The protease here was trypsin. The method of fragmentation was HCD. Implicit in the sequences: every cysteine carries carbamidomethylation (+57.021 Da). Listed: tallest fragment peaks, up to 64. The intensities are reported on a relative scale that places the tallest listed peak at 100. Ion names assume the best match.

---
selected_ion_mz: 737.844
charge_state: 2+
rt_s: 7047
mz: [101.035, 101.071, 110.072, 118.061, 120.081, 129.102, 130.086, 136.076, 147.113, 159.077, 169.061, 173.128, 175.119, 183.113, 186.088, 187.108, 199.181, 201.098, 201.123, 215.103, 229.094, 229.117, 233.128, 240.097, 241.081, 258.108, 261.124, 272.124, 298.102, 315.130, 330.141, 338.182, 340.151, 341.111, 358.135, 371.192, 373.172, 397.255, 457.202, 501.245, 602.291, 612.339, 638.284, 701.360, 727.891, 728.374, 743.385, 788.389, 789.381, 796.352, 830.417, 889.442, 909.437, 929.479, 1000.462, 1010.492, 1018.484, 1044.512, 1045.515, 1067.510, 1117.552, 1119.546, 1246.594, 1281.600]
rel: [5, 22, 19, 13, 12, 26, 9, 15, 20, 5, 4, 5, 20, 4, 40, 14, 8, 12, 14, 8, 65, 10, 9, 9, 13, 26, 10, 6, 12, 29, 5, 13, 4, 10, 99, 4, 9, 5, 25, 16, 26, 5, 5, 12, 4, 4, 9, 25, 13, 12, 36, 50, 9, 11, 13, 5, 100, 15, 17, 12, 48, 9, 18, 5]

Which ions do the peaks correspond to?
y1 +R at 175.119, y2 +Y at 338.182, y3 +Y at 501.245, y4 +T at 602.291, y5 +V at 701.360, y6 +S at 788.389, y7 +T at 889.442, y8 +E at 1018.484, y9 +V at 1117.552, y10 +E at 1246.594, b1 +(carb)-G at 101.035, b2 +Q at 229.094, b3 +E at 358.135, b4 +V at 457.202, y8-H2O at 1000.462, b3-NH3 at 341.111, a2 at 201.098, a3 at 330.141, VT-CO internal at 173.128, VT-H2O internal at 183.113, SV internal at 187.108, VT internal at 201.123, EV internal at 229.117, QE-H2O internal at 240.097, QE internal at 258.108, imm Q at 101.071, imm Y at 136.076

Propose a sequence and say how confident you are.
1. (carb)-GQEVETSVTYYR - 0.99